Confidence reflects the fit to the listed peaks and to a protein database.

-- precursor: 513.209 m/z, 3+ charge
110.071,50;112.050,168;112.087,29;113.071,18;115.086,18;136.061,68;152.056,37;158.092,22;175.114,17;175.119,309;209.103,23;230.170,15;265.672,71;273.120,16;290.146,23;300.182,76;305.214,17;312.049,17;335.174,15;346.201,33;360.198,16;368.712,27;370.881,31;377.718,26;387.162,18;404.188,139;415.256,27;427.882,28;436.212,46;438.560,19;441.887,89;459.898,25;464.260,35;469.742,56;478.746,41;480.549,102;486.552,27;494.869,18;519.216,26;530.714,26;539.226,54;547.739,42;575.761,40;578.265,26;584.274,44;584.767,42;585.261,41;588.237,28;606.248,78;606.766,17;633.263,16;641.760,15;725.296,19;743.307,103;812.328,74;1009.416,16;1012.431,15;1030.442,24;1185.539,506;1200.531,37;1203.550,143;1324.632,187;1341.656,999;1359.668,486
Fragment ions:
175.119	y1 +R
290.146	y2 +D
404.188	y3 +N
519.216	y4 +D
606.248	y5 +S
743.307	y6 +H
158.092	y1-NH3
273.120	y2-NH3
387.162	y3-NH3
588.237	y5-H2O
725.296	y6-H2O
812.328	y7-H3PO4
265.672	b2-H3PO4²⁺
633.263	b8-H3PO4²⁺
480.549	parent-H3PO4³⁺
110.071	H immonium
112.087	R-NH3 immonium
305.214	intact tag
Rank 1: [TMTpro]-S[Phospho]RS[Phospho]HSDNDR (80%); or [TMTpro]-S[Phospho]RSHS[Phospho]DNDR (20%)
The fragments leave the site open.
Measured neutral mass: 1536.605 Da

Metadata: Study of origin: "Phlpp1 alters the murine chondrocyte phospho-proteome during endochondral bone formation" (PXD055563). The sample under study is from Mus musculus. Protease for the digest: trypsin. Which instrument? Orbitrap Fusion Lumos.